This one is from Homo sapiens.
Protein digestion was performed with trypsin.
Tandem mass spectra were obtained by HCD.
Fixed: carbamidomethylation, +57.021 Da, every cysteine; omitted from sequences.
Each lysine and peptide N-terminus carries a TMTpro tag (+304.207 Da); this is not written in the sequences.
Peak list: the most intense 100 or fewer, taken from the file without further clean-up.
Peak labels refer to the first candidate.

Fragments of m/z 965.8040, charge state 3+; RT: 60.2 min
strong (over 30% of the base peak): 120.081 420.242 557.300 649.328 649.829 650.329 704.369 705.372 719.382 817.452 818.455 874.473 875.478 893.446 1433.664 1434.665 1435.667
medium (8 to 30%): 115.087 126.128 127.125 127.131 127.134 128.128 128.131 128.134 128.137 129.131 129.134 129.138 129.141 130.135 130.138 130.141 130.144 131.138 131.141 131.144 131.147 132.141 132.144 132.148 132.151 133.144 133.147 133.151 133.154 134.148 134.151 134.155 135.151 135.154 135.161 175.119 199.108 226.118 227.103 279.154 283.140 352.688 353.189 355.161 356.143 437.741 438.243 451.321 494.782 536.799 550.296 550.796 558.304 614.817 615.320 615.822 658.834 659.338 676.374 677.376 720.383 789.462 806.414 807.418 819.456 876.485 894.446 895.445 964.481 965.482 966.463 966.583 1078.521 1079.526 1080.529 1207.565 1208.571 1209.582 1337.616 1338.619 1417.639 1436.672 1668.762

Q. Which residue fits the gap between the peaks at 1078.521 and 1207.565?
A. The residue mass of glutamate (E) is 129.043, which matches the gap of 129.044.

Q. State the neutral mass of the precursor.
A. That works out to 2894.390 Da: (m/z − 1.00728) × 3.

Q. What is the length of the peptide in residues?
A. 23 residues.

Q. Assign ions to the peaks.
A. {"175.119": "y1", "719.382": "y6", "806.414": "y7", "893.446": "y8", "1078.521": "y10", "1207.565": "y11", "1433.664": "y13", "420.242": "b1", "557.300": "b2", "279.154": "b2^2+", "704.369": "b3", "352.688": "b3^2+", "817.452": "b4", "874.473": "b5", "437.741": "b5^2+", "550.296": "b7^2+", "614.817": "b8^2+", "649.328": "b9-H2O^2+", "676.374": "a3", "789.462": "a4", "199.108": "internal PE-CO", "226.118": "internal PQ", "227.103": "internal PE", "283.140": "internal GPQ", "355.161": "internal PQE", "356.143": "internal PEE", "120.081": "imm F", "126.128": "reporter", "127.125": "reporter", "127.131": "reporter", "127.134": "reporter", "128.128": "reporter", "128.131": "reporter", "128.134": "reporter", "128.137": "reporter", "129.131": "reporter", "129.134": "reporter", "129.138": "reporter", "129.141": "reporter", "130.135": "reporter", "130.138": "reporter", "130.141": "reporter", "130.144": "reporter", "131.138": "reporter", "131.141": "reporter", "131.144": "reporter", "131.147": "reporter", "132.141": "reporter", "132.144": "reporter", "132.148": "reporter", "132.151": "reporter", "133.144": "reporter", "133.147": "reporter", "133.151": "reporter", "133.154": "reporter", "134.148": "reporter", "134.151": "reporter", "134.155": "reporter", "135.151": "reporter", "135.154": "reporter", "135.161": "reporter", "353.189": "b3^2+ isotope", "438.243": "b5^2+ isotope", "550.796": "b7^2+ isotope", "558.304": "b2 isotope", "615.320": "b8^2+ isotope", "615.822": "b8^2+ 2nd isotope", "649.829": "b9-H2O^2+ isotope", "650.329": "b9-H2O^2+ 2nd isotope", "677.376": "a3 isotope", "705.372": "b3 isotope", "720.383": "y6 isotope", "807.418": "y7 isotope", "818.455": "b4 isotope", "819.456": "b4 2nd isotope", "875.478": "b5 isotope", "876.485": "b5 2nd isotope", "894.446": "y8 isotope", "895.445": "y8 2nd isotope", "1079.526": "y10 isotope", "1080.529": "y10 2nd isotope", "1208.571": "y11 isotope", "1209.582": "y11 2nd isotope"}

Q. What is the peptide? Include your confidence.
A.
1. DHFLGPQESFPEENASSPFTQAR	confident

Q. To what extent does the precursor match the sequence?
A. The error is +3.7 ppm, given a calculated m/z of 965.8005.

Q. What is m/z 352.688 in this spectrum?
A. Peak m/z 352.688 -> b3^2+: the first 3 residues (DHF), charge 2+.

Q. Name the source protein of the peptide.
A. Protein unc-13 homolog B (UNC13B, O14795), residues 351 to 373.